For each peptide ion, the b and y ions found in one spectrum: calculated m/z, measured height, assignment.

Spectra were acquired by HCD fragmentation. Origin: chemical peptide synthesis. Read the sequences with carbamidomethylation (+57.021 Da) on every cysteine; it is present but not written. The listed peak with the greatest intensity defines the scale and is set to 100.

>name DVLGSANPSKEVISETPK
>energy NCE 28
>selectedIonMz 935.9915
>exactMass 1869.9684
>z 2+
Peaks
147.113 (6%) (y_1)
215.103 (27%) (b_2)
244.166 (100%) (y_2)
328.187 (12%) (b_3)
345.213 (31%) (y_3)
385.208 (14%) (b_4)
472.240 (11%) (b_5)
474.256 (5%) (y_4)
543.277 (12%) (b_6)
549.775 (1%) (b_11++)
561.288 (28%) (y_5)
599.309 (5%) (b_12++)
607.835 (7%) (y_11++)
655.851 (5%) (b_13++)
657.320 (16%) (b_7)
664.856 (11%) (y_12++)
674.372 (11%) (y_6)
700.375 (11%) (y_13++)
743.891 (14%) (y_14++)
763.888 (6%) (b_15++)
772.402 (43%) (y_15++)
773.440 (9%) (y_7)
814.412 (6%) (b_16++)
828.944 (58%) (y_16++)
878.478 (25%) (y_17++)
902.483 (11%) (y_8)
1030.578 (5%) (y_9)
1098.543 (8%) (b_11)
1117.610 (6%) (y_10)
1197.611 (14%) (b_12)
1214.663 (78%) (y_11)
1310.695 (17%) (b_13)
1328.706 (25%) (y_12)
1399.743 (8%) (y_13)
1486.775 (2%) (y_14)
1526.770 (8%) (b_15)
1543.796 (11%) (y_15)
1627.817 (12%) (b_16)

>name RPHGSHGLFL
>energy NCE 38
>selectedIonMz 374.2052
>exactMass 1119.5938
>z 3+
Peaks
132.102 (42%) (y_1)
196.114 (5%) (b_3++)
224.624 (4%) (b_4++)
254.161 (76%) (b_2)
268.140 (7%) (b_5++)
279.170 (14%) (y_2)
336.670 (100%) (b_6++)
365.181 (99%) (b_7++)
391.220 (14%) (b_3)
448.242 (31%) (b_4)
535.274 (89%) (b_5)
672.332 (6%) (b_6)
729.354 (27%) (b_7)

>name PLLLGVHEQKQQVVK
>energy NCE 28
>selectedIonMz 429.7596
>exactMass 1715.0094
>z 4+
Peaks
147.113 (23%) (y_1)
173.128 (8%) (y_3++)
211.144 (32%) (b_2)
246.181 (10%) (y_2)
324.228 (12%) (b_3)
345.250 (5%) (y_3)
365.734 (8%) (b_7++)
375.212 (21%) (y_9+++)
408.235 (3%) (y_10+++)
415.243 (5%) (b_11+++)
464.937 (17%) (y_12+++)
473.308 (8%) (y_4)
490.952 (5%) (b_13+++)
493.785 (6%) (y_8++)
494.334 (7%) (b_5)
502.631 (27%) (y_13+++)
523.975 (6%) (b_14+++)
540.326 (7%) (y_14+++)
562.315 (32%) (y_9++)
611.849 (7%) (y_10++)
640.359 (81%) (y_11++)
696.902 (100%) (y_12++)
753.444 (19%) (y_13++)
986.563 (4%) (y_8)

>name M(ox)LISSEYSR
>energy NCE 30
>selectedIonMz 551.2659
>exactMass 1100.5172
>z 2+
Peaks
175.119 (7%) (y_1)
261.127 (34%) (b_2)
262.151 (1%) (y_2)
374.211 (33%) (b_3)
421.206 (1%) (y_7++)
425.214 (7%) (y_3)
554.257 (6%) (y_4)
641.289 (17%) (y_5)
728.321 (100%) (y_6)
840.381 (1%) (b_7)
841.405 (78%) (y_7)
954.489 (10%) (y_8)

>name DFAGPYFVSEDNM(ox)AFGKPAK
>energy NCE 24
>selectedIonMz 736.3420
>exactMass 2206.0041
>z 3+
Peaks
147.113 (4%) (y_1)
218.150 (1%) (y_2)
263.103 (100%) (b_2)
315.203 (25%) (y_3)
334.140 (33%) (b_3)
391.161 (17%) (b_4)
443.298 (2%) (y_4)
490.255 (1%) (y_9++)
500.319 (8%) (y_5)
612.290 (1%) (y_11++)
647.388 (3%) (y_6)
655.806 (12%) (y_12++)
705.340 (13%) (y_13++)
718.425 (4%) (y_7)
778.874 (15%) (y_14++)
798.346 (1%) (b_7)
860.406 (6%) (y_15++)
908.932 (29%) (y_16++)
937.443 (43%) (y_17++)
972.962 (48%) (y_18++)
979.503 (3%) (y_9)
1094.530 (2%) (y_10)
1223.573 (1%) (y_11)
1310.604 (8%) (y_12)
1409.673 (4%) (y_13)

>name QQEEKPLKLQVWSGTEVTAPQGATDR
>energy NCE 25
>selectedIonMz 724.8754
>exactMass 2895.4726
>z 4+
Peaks
175.119 (4%) (y_1)
257.124 (2%) (b_2)
290.146 (1%) (y_2)
324.159 (1%) (y_6++)
372.685 (88%) (y_7++)
386.167 (1%) (b_3)
391.194 (2%) (y_3)
408.204 (11%) (y_8++)
458.728 (1%) (y_9++)
462.231 (2%) (y_4)
508.262 (1%) (y_10++)
515.210 (1%) (b_4)
519.252 (15%) (y_5)
584.981 (1%) (b_15+++)
611.843 (1%) (b_10++)
627.995 (7%) (b_16+++)
643.305 (1%) (b_5)
647.311 (7%) (y_6)
661.018 (2%) (b_17+++)
694.700 (10%) (b_18+++)
718.379 (1%) (b_19+++)
744.363 (100%) (y_7)
754.417 (1%) (b_12++)
797.933 (1%) (b_13++)
815.401 (11%) (y_8)
826.444 (1%) (b_14++)
853.441 (1%) (b_7)
876.968 (4%) (b_15++)
916.448 (11%) (y_9)
941.489 (21%) (b_16++)
991.023 (7%) (b_17++)
1015.517 (1%) (y_10)
1041.547 (4%) (b_18++)
1077.066 (7%) (b_19++)

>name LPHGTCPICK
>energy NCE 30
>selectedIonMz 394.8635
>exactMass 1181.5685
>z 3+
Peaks
147.113 (57%) (y_1)
211.144 (15%) (b_2)
253.640 (5%) (b_5++)
259.144 (36%) (y_4++)
307.143 (100%) (y_2)
405.224 (4%) (b_4)
420.228 (28%) (y_3)
486.723 (27%) (y_8++)
506.272 (17%) (b_5)
517.280 (91%) (y_4)
535.250 (14%) (y_9++)
666.303 (17%) (b_6)
835.380 (16%) (y_7)

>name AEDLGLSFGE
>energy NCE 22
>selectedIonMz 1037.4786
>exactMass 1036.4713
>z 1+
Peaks
205.082 (2%) (y_2)
316.114 (5%) (b_3)
352.150 (8%) (y_3)
429.198 (6%) (b_4)
439.182 (14%) (y_4)
486.219 (21%) (b_5)
552.266 (24%) (y_5)
599.304 (100%) (b_6)
609.288 (42%) (y_6)
686.336 (75%) (b_7)
722.372 (17%) (y_7)
833.404 (65%) (b_8)
837.399 (17%) (y_8)
890.425 (32%) (b_9)

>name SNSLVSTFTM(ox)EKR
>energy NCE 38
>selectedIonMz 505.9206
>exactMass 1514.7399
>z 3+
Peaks
175.119 (57%) (y_1)
202.082 (100%) (b_2)
289.114 (33%) (b_3)
290.150 (5%) (y_4++)
303.214 (54%) (y_2)
340.673 (22%) (y_5++)
402.198 (2%) (b_4)
414.208 (27%) (y_6++)
432.257 (19%) (y_3)
464.731 (26%) (y_7++)
508.247 (54%) (y_8++)
557.782 (16%) (y_9++)
579.292 (22%) (y_4)
614.324 (2%) (y_10++)
680.340 (65%) (y_5)
827.408 (47%) (y_6)
928.456 (29%) (y_7)
1015.488 (51%) (y_8)
1114.556 (9%) (y_9)

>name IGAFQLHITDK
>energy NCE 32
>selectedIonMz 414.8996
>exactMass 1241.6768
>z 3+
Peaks
147.113 (59%) (y_1)
171.113 (47%) (b_2)
242.150 (9%) (b_3)
262.140 (36%) (y_2)
307.169 (7%) (y_5++)
363.187 (65%) (y_3)
363.711 (7%) (y_6++)
389.218 (10%) (b_4)
427.740 (14%) (y_7++)
476.271 (56%) (y_4)
501.274 (85%) (y_8++)
517.277 (12%) (b_5)
536.793 (40%) (y_9++)
565.304 (100%) (y_10++)
613.330 (84%) (y_5)
726.414 (84%) (y_6)
767.420 (15%) (b_7)
854.473 (40%) (y_7)
1001.541 (24%) (y_8)

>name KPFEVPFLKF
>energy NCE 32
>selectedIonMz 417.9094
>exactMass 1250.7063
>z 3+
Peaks
166.086 (20%) (y_1)
226.155 (35%) (b_2)
294.181 (77%) (y_2)
326.197 (46%) (y_5++)
373.223 (39%) (b_3)
407.265 (29%) (y_3)
502.266 (100%) (b_4)
554.334 (23%) (y_4)
601.334 (71%) (b_5)
651.386 (27%) (y_5)

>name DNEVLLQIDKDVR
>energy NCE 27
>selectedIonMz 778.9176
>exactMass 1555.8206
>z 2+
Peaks
175.119 (6%) (y_1)
230.077 (11%) (b_2)
274.187 (100%) (y_2)
359.120 (41%) (b_3)
389.214 (5%) (y_3)
437.243 (1%) (y_7++)
458.188 (33%) (b_4)
493.785 (4%) (y_8++)
517.309 (13%) (y_4)
550.327 (10%) (y_9++)
571.272 (20%) (b_5)
599.861 (13%) (y_10++)
632.336 (13%) (y_5)
642.328 (1%) (b_11++)
664.383 (7%) (y_11++)
684.356 (9%) (b_6)
721.404 (14%) (y_12++)
745.420 (18%) (y_6)
812.415 (4%) (b_7)
873.479 (30%) (y_7)
925.499 (4%) (b_8)
986.563 (34%) (y_8)
1040.526 (1%) (b_9)
1099.647 (31%) (y_9)
1168.621 (1%) (b_10)
1198.715 (6%) (y_10)
1283.648 (41%) (b_11)
1327.758 (1%) (y_11)
1382.716 (2%) (b_12)

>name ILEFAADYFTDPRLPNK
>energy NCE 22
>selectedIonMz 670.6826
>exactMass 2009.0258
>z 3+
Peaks
131.081 (1%) (y_2++)
147.113 (2%) (y_1)
227.175 (34%) (b_2)
261.156 (1%) (y_2)
356.218 (10%) (b_3)
358.208 (2%) (y_3)
362.727 (8%) (y_6++)
503.286 (4%) (b_4)
544.298 (3%) (y_9++)
574.324 (3%) (b_5)
625.830 (3%) (y_10++)
645.361 (4%) (b_6)
683.344 (7%) (y_11++)
718.862 (22%) (y_12++)
724.446 (8%) (y_6)
754.381 (25%) (y_13++)
827.915 (34%) (y_14++)
892.436 (100%) (y_15++)
948.978 (15%) (y_16++)